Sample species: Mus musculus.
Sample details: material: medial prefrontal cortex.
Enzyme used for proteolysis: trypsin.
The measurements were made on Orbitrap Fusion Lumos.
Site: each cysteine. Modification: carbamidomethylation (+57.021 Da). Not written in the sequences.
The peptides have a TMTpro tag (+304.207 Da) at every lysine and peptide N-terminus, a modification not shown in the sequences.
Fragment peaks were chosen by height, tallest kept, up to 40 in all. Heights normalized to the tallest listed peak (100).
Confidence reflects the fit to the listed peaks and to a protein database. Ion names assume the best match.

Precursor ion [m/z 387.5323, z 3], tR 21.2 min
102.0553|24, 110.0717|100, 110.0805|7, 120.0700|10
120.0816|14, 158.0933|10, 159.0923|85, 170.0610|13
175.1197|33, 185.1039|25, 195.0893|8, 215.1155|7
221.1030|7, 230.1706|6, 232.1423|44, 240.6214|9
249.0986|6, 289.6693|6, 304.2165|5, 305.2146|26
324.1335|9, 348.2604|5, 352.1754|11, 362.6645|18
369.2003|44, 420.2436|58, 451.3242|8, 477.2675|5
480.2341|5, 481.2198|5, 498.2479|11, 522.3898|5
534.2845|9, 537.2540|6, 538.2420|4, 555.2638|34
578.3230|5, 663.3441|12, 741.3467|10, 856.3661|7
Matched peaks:
  175.1197 y1
  232.1423 y2
  369.2003 y3
  185.1039 y3++
  498.2479 y4
  555.2638 y5
  741.3467 y6
  420.2436 b1
  663.3441 b3
  158.0933 y1-NH3
  215.1155 y2-NH3
  352.1754 y3-NH3
  480.2341 y4-H2O
  481.2198 y4-NH3
  240.6214 y4-H2O++
  537.2540 y5-H2O
  538.2420 y5-NH3
  362.6645 y6-NH3++
  578.3230 a2
  195.0893 int. HG
  324.1335 int. GEH
  102.0553 imm(E)
  110.0717 imm(H)
  159.0923 imm(W)
  305.2146 tag ion
Likeliest peptide: DWGEHGR
Confidence: almost certain, 99%
Intensity explained: 84%
Bond coverage: 6 of 6
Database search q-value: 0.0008
Precursor neutral mass: 1159.575 Da
Order not fixed by the main ion series: none